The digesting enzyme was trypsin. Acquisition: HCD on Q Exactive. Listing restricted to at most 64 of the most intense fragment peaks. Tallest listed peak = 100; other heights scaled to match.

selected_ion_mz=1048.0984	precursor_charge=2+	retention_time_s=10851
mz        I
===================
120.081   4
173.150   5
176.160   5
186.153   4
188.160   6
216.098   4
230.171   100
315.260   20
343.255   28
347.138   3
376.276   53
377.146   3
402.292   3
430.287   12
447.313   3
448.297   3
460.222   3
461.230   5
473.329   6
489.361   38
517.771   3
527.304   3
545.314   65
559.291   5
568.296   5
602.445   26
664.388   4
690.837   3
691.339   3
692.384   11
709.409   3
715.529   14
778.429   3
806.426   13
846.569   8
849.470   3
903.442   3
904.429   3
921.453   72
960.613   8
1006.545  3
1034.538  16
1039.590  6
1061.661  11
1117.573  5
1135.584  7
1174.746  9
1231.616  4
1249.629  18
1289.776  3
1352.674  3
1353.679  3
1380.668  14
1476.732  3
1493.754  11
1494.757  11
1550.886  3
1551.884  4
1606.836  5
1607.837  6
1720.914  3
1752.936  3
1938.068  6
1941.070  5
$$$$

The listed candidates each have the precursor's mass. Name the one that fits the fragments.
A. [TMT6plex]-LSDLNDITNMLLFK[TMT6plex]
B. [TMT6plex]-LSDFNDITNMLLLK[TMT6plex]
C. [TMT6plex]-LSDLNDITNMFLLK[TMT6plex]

Answer: B ([TMT6plex]-LSDFNDITNMLLLK[TMT6plex]).

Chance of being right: 0.99
Marked peaks: 376.276 [y1], 489.361 [y2], 602.445 [y3], 715.529 [y4], 846.569 [y5], 960.613 [y6], 1061.661 [y7], 1174.746 [y8], 1289.776 [y9], 1550.886 [y11], 1752.936 [y13], 343.255 [b1], 430.287 [b2], 545.314 [b3], 692.384 [b4], 806.426 [b5], 921.453 [b6], 1034.538 [b7], 1135.584 [b8], 1249.629 [b9], 1380.668 [b10], 1493.754 [b11], 1606.836 [b12], 527.304 [b3-18], 903.442 [b6-18], 904.429 [b6-17], 1117.573 [b8-18], 1231.616 [b9-18], 1476.732 [b11-17], 315.260 [a1], 402.292 [a2], 664.388 [a4], 778.429 [a5], 1006.545 [a7], 1352.674 [a10], 1039.590 [precursor-17^2+], 216.098 [int TN], 347.138 [int TNM], 377.146 [int DFN], 460.222 [int ITNM], 120.081 [immonium F], 230.171 [tag ion], 1353.679 [a10 isotope], 1494.757 [b11 isotope], 1551.884 [y11 isotope], 1607.837 [b12 isotope]